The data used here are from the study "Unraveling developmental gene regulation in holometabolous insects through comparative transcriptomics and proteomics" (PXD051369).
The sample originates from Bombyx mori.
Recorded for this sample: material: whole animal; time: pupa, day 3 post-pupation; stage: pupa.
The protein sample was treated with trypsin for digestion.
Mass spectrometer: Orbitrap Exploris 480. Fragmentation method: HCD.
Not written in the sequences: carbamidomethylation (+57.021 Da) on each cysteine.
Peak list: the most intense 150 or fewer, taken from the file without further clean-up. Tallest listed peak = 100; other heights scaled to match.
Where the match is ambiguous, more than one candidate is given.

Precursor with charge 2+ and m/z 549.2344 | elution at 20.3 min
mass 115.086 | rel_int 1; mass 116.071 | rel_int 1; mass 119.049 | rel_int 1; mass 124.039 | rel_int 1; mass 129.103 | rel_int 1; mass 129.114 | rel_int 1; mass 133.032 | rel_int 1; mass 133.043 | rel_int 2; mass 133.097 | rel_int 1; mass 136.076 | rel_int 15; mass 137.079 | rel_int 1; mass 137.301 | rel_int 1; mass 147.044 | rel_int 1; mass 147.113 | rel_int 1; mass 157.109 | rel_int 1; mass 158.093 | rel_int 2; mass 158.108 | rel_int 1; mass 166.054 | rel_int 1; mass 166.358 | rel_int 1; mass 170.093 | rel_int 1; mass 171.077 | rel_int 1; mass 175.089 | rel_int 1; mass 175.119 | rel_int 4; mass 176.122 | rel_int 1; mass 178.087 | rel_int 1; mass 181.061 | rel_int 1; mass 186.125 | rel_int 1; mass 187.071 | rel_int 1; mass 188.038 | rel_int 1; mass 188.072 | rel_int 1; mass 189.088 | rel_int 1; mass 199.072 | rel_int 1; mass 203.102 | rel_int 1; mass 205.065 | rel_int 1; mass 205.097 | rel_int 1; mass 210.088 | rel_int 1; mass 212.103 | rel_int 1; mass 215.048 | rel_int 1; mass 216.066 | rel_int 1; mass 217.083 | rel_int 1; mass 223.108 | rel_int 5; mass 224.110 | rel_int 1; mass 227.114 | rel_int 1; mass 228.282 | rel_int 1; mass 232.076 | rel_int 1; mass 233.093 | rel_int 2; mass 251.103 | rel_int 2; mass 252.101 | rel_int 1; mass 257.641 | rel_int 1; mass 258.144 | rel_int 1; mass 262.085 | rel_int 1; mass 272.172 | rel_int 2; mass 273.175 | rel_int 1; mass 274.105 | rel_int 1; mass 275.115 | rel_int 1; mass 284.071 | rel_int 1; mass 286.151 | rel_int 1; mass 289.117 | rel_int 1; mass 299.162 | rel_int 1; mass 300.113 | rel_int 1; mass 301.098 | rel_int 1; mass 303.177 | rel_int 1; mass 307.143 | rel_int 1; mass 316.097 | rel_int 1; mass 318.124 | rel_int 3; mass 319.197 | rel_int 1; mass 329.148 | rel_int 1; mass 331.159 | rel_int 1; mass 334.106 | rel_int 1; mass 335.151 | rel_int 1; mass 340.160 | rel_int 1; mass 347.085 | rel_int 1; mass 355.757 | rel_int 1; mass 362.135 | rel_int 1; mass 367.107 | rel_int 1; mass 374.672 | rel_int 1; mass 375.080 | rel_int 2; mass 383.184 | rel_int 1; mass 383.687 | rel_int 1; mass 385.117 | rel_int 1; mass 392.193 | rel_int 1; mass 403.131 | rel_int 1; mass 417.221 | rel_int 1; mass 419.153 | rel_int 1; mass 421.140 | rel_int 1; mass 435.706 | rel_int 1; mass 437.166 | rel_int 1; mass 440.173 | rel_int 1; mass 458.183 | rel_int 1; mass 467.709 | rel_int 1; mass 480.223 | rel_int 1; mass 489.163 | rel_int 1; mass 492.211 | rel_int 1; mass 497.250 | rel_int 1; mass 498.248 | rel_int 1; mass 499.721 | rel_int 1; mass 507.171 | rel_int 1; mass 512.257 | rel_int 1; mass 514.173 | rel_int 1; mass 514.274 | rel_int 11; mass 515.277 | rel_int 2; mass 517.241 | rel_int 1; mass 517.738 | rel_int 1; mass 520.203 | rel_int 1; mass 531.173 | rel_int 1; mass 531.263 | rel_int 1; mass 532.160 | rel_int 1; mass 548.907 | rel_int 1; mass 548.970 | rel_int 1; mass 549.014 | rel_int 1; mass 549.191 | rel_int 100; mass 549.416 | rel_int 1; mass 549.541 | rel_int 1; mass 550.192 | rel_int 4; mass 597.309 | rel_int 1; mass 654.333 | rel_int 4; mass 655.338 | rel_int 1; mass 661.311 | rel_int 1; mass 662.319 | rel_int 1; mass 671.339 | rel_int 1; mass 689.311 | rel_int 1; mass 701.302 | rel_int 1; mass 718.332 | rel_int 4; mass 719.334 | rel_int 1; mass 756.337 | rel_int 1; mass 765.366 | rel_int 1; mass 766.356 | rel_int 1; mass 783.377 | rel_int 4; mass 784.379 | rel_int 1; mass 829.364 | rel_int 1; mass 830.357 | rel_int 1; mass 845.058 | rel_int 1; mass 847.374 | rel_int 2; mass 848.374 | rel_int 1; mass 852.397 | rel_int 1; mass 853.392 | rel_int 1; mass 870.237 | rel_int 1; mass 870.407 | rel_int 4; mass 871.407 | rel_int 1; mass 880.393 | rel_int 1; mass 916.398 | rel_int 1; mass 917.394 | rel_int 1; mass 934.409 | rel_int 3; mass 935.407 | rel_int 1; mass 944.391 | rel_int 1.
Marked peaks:
175.12 → y1 +R
303.18 → y2 +Q
417.22 → y3 +N
514.27 → y4 +P
257.64 → y4^2
661.31 → y5 +M(+15.99)
331.16 → y5^2
718.33 → y6 +G
847.37 → y7 +E
934.41 → y8 +S
467.71 → y8^2
251.10 → b2 +YS
437.17 → b4 +EG
157.11 → y1-H2O
158.09 → y1-NH3
286.15 → y2-NH3
497.25 → y4-NH3
597.31 → y5-CH4SO
299.16 → y5-CH4SO^2
654.33 → y6-CH4SO
701.30 → y6-NH3
783.38 → y7-CH4SO
829.36 → y7-H2O
870.41 → y8-CH4SO
916.40 → y8-H2O
435.71 → y8-CH4SO^2
233.09 → b2-H2O
362.14 → b3-H2O
419.15 → b4-H2O
520.20 → b5-CH4SO
223.11 → a2
517.24 → precursor-CH4SO^2
187.07 → int. EG
189.09 → int. SE-CO
199.07 → int. SE-H2O
205.07 → int. GM(+15.99)
212.10 → int. PN
217.08 → int. SE
274.11 → int. SEG
316.10 → int. EGM(+15.99)-H2O
334.11 → int. EGM(+15.99)
340.16 → int. PNQ
421.14 → int. SEGM(+15.99)
129.11 → imm. R
136.08 → imm. Y
137.08 → imm. Y 13C
176.12 → y1 13C
224.11 → a2 13C
258.14 → y4^2 13C
515.28 → y4 13C
517.74 → precursor-CH4SO^2 13C
655.34 → y6-CH4SO 13C
662.32 → y5 13C
719.33 → y6 13C
784.38 → y7-CH4SO 13C
848.37 → y7 13C
871.41 → y8-CH4SO 13C
917.39 → y8-H2O 13C
935.41 → y8 13C
Proposed sequence: YSEGM(+15.99)PNQR (high, 90%)
Mods: oxidation on M5
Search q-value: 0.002
Residues whose order the peaks leave open: none